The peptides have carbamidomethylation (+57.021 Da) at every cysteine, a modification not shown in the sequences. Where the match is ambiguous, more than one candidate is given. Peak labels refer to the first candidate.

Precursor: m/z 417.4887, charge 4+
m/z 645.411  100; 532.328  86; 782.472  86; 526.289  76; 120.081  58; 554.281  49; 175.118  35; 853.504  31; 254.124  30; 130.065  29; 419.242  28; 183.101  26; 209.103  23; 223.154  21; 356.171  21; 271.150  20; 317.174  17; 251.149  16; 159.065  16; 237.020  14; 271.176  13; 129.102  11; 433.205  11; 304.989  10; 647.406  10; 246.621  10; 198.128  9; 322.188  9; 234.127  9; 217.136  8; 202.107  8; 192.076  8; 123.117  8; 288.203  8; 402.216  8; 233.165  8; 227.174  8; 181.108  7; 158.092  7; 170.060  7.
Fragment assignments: 645.411: y(5), 532.328: y(4), 782.472: y(6), 526.289: a(4), 120.081: immonium F, 554.281: b(4), 175.118: y(1), 853.504: y(7), 254.124: b(2)-NH3, 419.242: y(3), 209.103: int(AH), 223.154: int(HL-CO), 356.171: int(FAH), 271.150: b(2), 251.149: int(HL), 271.176: y(2)-NH3, 322.188: int(AHL), 288.203: y(2), 402.216: y(3)-NH3, 227.174: int(LL), 181.108: int(AH-CO), 158.092: y(1)-NH3
Peptide call: NRPWLFAHLLMIR [confident, 99%]
PTMs: none; Molecular formula: C79H123N23O15S; Precursor error: -2.0 ppm; Intensity explained: 77%; Backbone bonds with an ion: 9 of 12; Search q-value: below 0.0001; Protein's organism: Schistosoma mansoni

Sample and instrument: The sample was prepared from Schistosoma mansoni. Peptides were generated by digestion with trypsin.